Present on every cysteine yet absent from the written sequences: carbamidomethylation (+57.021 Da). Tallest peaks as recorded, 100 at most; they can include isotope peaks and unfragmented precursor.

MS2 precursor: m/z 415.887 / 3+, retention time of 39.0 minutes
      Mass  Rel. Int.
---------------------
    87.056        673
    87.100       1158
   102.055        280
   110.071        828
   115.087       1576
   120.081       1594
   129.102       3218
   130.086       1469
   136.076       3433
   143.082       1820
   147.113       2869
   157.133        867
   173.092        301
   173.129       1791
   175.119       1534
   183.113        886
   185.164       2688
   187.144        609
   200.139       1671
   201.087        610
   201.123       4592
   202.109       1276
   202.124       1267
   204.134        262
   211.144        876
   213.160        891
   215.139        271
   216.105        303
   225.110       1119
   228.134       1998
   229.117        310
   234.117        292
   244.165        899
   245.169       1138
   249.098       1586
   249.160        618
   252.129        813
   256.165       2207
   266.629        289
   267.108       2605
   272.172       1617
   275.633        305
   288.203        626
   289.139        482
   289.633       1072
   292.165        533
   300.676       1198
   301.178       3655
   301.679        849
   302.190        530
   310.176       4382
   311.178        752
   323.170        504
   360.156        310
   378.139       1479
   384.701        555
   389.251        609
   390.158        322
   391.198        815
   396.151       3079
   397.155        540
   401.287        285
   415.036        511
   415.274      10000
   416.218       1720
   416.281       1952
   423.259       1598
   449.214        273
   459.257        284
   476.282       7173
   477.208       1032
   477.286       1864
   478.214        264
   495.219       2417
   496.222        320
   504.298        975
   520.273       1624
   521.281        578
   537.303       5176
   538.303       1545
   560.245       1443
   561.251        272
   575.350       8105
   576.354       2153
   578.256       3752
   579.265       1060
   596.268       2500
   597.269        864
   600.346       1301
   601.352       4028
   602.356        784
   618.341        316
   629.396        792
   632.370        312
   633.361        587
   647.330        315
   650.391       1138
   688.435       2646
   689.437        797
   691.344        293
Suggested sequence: EHEVTINLYK (99%)
Modified residues: none
Elemental formula: C56H88N14O18
Taxon: Nasonia vitripennis
Order not fixed by the main ion series: E1-H2
Assigned peaks: y4 = 537.303; y2 = 310.176; b5-H2O = 578.256; immonium Y = 136.076; y1-H2O = 129.102; b3 = 396.151; y1 = 147.113; b2 = 267.108; b5 = 596.268; b4 = 495.219; y4-NH3 = 520.273; y3 = 423.259; b2-H2O = 249.098; y4 M+1 = 538.303; b3-H2O = 378.139; y1-NH3 = 130.086; y5 = 650.391; b5-H2O^2+ = 289.633; b4-H2O = 477.208; b5 M+1 = 597.269; immonium H = 110.071; int. NLY = 391.198; y2 M+1 = 311.178; immonium N = 87.056; y5-NH3 = 633.361; y4-NH3 M+1 = 521.281; b3 M+1 = 397.155; y2-H2O = 292.165; b4 M+1 = 496.222; b6-H2O = 691.344; a1 = 102.055; b4-H2O M+1 = 478.214

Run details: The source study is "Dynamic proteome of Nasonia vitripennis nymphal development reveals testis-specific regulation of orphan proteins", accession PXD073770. Organism: Nasonia vitripennis. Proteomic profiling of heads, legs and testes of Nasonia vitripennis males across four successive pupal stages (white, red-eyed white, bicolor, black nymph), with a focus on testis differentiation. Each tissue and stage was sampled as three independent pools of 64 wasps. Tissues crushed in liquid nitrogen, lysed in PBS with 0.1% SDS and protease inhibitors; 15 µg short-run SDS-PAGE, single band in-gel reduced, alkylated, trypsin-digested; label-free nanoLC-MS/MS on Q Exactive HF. The sample was digested using trypsin. The instrument used was Q Exactive HF.